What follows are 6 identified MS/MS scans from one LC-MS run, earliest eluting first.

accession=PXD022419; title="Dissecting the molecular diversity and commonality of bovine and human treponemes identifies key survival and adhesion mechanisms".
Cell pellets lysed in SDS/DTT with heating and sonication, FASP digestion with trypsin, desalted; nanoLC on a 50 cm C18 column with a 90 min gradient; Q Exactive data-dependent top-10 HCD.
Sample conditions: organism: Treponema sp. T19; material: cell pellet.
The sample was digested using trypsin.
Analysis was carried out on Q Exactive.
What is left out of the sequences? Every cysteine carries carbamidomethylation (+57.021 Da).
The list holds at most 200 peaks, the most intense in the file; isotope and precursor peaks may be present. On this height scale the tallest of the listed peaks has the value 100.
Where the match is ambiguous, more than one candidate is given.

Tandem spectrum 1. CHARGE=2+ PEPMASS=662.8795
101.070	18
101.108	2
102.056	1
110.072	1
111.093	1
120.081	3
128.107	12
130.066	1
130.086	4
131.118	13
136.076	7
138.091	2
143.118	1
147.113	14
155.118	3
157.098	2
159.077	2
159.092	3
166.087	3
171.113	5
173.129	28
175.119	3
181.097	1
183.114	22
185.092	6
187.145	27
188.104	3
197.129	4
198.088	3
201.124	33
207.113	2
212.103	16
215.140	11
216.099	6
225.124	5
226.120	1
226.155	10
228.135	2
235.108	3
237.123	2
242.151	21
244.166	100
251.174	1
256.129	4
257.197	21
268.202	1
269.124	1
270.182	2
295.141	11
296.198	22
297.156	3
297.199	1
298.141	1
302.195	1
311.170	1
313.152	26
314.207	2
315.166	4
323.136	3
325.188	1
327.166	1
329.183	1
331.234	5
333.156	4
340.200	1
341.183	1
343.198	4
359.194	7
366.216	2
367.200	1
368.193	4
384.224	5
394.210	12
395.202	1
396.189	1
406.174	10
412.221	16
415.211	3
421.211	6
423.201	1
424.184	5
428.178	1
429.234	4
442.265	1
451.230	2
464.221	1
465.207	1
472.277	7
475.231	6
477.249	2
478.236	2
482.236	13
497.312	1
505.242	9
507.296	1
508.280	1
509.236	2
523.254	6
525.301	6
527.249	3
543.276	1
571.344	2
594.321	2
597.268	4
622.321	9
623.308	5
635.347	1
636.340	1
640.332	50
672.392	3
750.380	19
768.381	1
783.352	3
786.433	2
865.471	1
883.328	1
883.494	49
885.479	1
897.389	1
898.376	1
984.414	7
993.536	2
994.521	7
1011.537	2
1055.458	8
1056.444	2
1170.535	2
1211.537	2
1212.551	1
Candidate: VTIQPNTVLDPK - confident
Elemental formula: C59H101N15O19; Precursor error: +3.5 ppm; Explained intensity: 54%; Protein match: Periplasmic binding protein domain-containing protein (HMPREF9195_00529, A0AA87NTS4); Position in protein: 320-331; Order not fixed by the main ion series: V1-T2
Explained peaks:
mz,ion
147.113,y1
244.166,y2
359.194,y3
472.277,y4
571.344,y5
672.392,y6
786.433,y7
883.494,y8
1011.537,y9
201.124,b2
314.207,b3
442.265,b4
130.086,y1-NH3
226.155,y2-H2O
341.183,y3-H2O
865.471,y8-H2O
993.536,y9-H2O
994.521,y9-NH3
183.114,b2-H2O
296.198,b3-H2O
635.347,b6-H2O
636.340,b6-NH3
173.129,a2
295.141,internal PNT-H2O
297.156,internal NTV-H2O
313.152,internal PNT
315.166,internal NTV
325.188,internal TIQ-H2O
343.198,internal TIQ
412.221,internal PNTV
429.234,internal TVLD
525.301,internal PNTVL
640.332,internal PNTVLD
101.070,Imm-Q
101.108,Imm-K
297.199,b3-H2O iso1

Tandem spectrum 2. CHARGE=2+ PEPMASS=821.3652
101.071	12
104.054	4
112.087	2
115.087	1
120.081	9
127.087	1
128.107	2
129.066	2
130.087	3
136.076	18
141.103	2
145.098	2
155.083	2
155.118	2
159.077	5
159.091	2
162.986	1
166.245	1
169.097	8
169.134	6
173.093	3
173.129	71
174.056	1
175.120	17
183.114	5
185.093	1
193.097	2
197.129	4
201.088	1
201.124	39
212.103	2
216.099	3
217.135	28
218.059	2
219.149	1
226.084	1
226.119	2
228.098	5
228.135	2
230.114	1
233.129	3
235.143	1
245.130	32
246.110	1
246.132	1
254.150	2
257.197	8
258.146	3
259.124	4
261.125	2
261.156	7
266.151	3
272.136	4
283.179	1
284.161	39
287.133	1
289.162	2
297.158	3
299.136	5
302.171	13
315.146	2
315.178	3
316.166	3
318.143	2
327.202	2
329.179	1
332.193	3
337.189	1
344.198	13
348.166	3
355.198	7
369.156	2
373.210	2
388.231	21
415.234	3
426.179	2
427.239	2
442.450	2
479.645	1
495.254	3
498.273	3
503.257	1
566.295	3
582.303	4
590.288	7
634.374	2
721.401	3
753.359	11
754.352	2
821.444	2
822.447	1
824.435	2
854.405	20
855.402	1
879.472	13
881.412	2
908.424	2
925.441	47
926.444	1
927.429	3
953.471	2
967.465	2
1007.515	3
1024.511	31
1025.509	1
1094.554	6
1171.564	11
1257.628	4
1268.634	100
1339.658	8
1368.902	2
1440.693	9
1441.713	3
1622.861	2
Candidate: MNENEAELEPFYR - fairly confident
Elemental formula: C71H104N18O25S; Precursor error: +1.1 ppm; Explained intensity: 11%; Protein match: 4Fe4S-binding SPASM domain-containing protein (HMPREF9195_02110, A0AA87NKL4); Position in protein: 412-424; Order not fixed by the main ion series: M1-E5, L8-E9, P10-Y12
Explained peaks:
mz,ion
175.120,y1
582.303,y4
824.435,y6
953.471,y7
1024.511,y8
104.054,Imm-M
112.087,Imm-R-NH3
120.081,Imm-F
136.076,Imm-Y
1025.509,y8 iso1

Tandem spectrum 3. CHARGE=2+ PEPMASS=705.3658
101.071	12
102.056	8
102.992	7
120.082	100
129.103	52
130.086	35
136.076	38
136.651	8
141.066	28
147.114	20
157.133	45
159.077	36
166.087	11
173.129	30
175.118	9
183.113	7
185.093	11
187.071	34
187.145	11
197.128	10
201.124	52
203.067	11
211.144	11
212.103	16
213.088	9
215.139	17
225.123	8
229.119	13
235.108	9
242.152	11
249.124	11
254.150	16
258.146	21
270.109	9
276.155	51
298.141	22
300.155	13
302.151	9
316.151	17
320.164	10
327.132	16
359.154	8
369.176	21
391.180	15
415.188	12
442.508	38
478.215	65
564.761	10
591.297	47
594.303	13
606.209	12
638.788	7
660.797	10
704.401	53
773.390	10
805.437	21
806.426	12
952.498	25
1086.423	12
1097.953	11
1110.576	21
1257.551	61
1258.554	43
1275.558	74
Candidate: ADLSAFTLLSDEK - confident
Elemental formula: C62H100N14O23; Precursor error: +6.0 ppm; Explained intensity: 43%; Protein match: Tetratricopeptide repeat protein (HMPREF9195_01500, A0AA87TEJ0); Position in protein: 198-210; Order not fixed by the main ion series: A1-D2, S4-A5, T7-L8
Explained peaks:
mz,ion
147.114,y1
276.155,y2
391.180,y3
478.215,y4
591.297,y5
805.437,y7
952.498,y8
1110.576,y10
187.071,b2
300.155,b3
129.103,y1-H2O
130.086,y1-NH3
258.146,y2-H2O
369.176,b4-H2O
159.077,a2
298.141,internal DLS-H2O
316.151,internal DLS
102.056,Imm-E
120.082,Imm-F

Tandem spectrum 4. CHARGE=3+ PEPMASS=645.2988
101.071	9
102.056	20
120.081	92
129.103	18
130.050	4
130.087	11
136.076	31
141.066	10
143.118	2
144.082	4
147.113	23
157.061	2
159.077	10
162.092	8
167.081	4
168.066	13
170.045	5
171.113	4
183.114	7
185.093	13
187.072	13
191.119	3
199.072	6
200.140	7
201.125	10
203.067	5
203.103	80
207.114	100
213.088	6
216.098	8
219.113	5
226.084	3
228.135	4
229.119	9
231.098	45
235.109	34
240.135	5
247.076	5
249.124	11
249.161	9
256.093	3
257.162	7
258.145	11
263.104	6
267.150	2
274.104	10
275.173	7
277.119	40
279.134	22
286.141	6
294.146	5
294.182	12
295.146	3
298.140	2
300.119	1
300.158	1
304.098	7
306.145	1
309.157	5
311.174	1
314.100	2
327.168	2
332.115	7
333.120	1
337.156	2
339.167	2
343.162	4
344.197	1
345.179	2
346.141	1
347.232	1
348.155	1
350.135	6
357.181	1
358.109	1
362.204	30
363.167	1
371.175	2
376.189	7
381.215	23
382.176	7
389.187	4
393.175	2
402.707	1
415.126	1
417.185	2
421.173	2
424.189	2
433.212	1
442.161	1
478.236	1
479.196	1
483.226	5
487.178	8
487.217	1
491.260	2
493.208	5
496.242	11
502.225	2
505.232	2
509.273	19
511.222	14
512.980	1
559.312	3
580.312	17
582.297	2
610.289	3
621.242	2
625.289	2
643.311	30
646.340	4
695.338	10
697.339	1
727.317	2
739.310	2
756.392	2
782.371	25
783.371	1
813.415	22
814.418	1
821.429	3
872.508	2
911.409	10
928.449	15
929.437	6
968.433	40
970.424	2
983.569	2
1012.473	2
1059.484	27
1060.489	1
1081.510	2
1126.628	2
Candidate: SFFEVENIGESDAFSQK - confident
Elemental formula: C86H124N20O31; Precursor error: +0.2 ppm; Explained intensity: 45%; Protein match: Uncharacterized protein (HMPREF9195_02378, A0AA87NSI6); Position in protein: 56-72; Order not fixed by the main ion series: S1-F2, E6-N7
Explained peaks:
mz,ion
147.113,y1
275.173,y2
362.204,y3
509.273,y4
580.312,y5
695.338,y6
782.371,y7
911.409,y8
968.433,y9
1081.510,y10
235.109,b2
382.176,b3
511.222,b4
610.289,b5
129.103,y1-H2O
130.087,y1-NH3
257.162,y2-H2O
258.145,y2-NH3
344.197,y3-H2O
345.179,y3-NH3
491.260,y4-H2O
339.167,y6-H2O 2+
493.208,b4-H2O
207.114,a2
483.226,a4
582.297,a5
256.093,internal GES-H2O
274.104,internal GES
300.158,internal IGE
306.145,internal AFS
363.167,internal FSQ
376.189,internal FEV
421.173,internal SDAF
424.189,internal FFE
505.232,internal FEVE
101.071,Imm-Q
102.056,Imm-E
120.081,Imm-F
783.371,y7 iso1
Probable co-eluting peptide: IDNRPPQIEILSPDLSK, 3+, precursor 645.69. Ions: b2 229.119, b3 343.162, y3 347.232, y5 559.312, y6 646.340, b7 821.429, y8 872.508

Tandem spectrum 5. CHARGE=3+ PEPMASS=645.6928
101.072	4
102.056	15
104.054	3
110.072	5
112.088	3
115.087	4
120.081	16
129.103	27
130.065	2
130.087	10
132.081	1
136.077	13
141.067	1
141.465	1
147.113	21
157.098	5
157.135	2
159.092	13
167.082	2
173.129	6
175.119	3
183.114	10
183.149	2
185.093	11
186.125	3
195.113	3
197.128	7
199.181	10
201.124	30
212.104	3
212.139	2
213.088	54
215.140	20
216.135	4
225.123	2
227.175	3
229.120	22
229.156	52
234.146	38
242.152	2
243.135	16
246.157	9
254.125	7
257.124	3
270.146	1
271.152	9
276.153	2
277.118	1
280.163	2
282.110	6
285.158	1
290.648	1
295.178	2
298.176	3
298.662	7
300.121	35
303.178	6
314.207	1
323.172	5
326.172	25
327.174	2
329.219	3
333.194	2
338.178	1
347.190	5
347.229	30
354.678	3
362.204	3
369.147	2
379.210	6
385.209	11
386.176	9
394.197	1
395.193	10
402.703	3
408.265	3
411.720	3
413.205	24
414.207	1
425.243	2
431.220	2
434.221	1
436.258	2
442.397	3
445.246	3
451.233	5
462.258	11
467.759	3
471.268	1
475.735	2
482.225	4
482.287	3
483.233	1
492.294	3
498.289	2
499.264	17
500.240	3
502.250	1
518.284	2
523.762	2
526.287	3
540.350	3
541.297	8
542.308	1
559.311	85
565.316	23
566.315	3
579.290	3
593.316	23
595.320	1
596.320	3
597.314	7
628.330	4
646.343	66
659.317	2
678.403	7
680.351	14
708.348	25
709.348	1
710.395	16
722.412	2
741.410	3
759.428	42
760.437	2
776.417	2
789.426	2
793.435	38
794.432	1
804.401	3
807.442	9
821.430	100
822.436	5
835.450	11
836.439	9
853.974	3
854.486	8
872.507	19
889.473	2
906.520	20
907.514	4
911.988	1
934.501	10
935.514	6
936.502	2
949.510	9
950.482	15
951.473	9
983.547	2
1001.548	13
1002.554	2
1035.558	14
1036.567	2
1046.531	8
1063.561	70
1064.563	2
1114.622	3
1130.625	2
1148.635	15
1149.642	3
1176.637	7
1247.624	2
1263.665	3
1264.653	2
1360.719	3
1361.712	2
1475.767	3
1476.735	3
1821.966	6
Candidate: IDNRPPQIEILSPDLSK - confident
Elemental formula: C85H143N23O28; Precursor error: +4.8 ppm; Explained intensity: 64%; Order not fixed by the main ion series: N3-R4, L11-S12
Explained peaks:
mz,ion
147.113,y1
234.146,y2
347.229,y3
462.258,y4
559.311,y5
280.163,y5 2+
759.428,y7
872.507,y8
1001.548,y9
1114.622,y10
853.974,y15 2+
1821.966,y16
229.120,b2
499.264,b4
596.320,b5
298.662,b5 2+
347.190,b6 2+
821.430,b7
934.501,b8
467.759,b8 2+
1063.561,b9
1176.637,b10
129.103,y1-H2O
130.087,y1-NH3
216.135,y2-H2O
329.219,y3-H2O
541.297,y5-H2O
271.152,y5-H2O 2+
628.330,y6-H2O
741.410,y7-H2O
854.486,y8-H2O
983.547,y9-H2O
710.395,y13-NH3 2+
579.290,b5-NH3
338.178,b6-H2O 2+
804.401,b7-NH3
402.703,b7-NH3 2+
1046.531,b9-NH3
523.762,b9-NH3 2+
201.124,a2
471.268,a4
793.435,a7
906.520,a8
1035.558,a9
157.098,internal SP-CO
167.082,internal SP-H2O
185.093,internal SP
195.113,internal PP
199.181,internal IL-CO
213.088,internal PD
215.140,internal IE-CO
225.123,internal IE-H2O
227.175,internal IL
242.152,internal QI
243.135,internal IE
282.110,internal SPD-H2O
298.176,internal LSP
300.121,internal SPD
314.207,internal ILS
323.172,internal PPQ
326.172,internal PDL
413.205,internal LSPD
436.258,internal PPQI
483.233,internal DNRP
101.072,Imm-Q
102.056,Imm-E
112.088,Imm-R-NH3
327.174,internal PDL iso1
414.207,internal LSPD iso1
760.437,y7 iso1
794.432,a7 iso1
822.436,b7 iso1
1002.554,y9 iso1
1036.567,a9 iso1
1064.563,b9 iso1

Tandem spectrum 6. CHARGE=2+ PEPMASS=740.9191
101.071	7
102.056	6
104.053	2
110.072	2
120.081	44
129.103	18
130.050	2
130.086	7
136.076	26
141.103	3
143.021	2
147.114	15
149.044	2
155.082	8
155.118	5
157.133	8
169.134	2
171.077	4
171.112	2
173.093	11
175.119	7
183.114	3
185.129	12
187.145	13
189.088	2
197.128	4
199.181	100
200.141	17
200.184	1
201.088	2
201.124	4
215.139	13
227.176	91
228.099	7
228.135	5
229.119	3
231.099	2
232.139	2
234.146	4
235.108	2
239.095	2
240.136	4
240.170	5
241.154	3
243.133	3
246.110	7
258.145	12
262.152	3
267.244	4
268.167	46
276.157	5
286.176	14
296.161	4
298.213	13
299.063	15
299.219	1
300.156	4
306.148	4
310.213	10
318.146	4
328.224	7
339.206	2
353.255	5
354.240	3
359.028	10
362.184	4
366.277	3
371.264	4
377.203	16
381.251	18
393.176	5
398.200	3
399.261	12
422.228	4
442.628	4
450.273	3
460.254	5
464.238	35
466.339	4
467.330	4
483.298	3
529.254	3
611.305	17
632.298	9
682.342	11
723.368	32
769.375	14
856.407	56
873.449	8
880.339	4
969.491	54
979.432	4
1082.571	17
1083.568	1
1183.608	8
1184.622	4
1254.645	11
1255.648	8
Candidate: LLATLLSSAFSTEK - confident
Elemental formula: C67H113N15O22; Precursor error: +3.5 ppm; Explained intensity: 72%; Protein match: TraB family protein (HMPREF9195_00765, A0AA87TFG4); Position in protein: 143-156; Order not fixed by the main ion series: none
Explained peaks:
mz,ion
147.114,y1
276.157,y2
377.203,y3
464.238,y4
611.305,y5
682.342,y6
769.375,y7
856.407,y8
969.491,y9
1082.571,y10
227.176,b2
298.213,b3
399.261,b4
129.103,y1-H2O
130.086,y1-NH3
258.145,y2-H2O
381.251,b4-H2O
199.181,a2
371.264,a4
155.082,internal AT-H2O
157.133,internal LA-CO
171.077,internal ST-H2O
173.093,internal AT
183.114,internal LS-H2O
185.129,internal LA
187.145,internal TL-CO
189.088,internal ST
197.128,internal TL-H2O
201.124,internal LS
215.139,internal TL
228.099,internal SSA-H2O
231.099,internal TE
235.108,internal FS
246.110,internal SSA
268.167,internal LAT-H2O
286.176,internal LAT
306.148,internal SAF
310.213,internal TLL-H2O
328.224,internal TLL
393.176,internal SSAF
102.056,Imm-E
120.081,Imm-F
200.184,a2 iso1
299.219,b3 iso1
1083.568,y10 iso1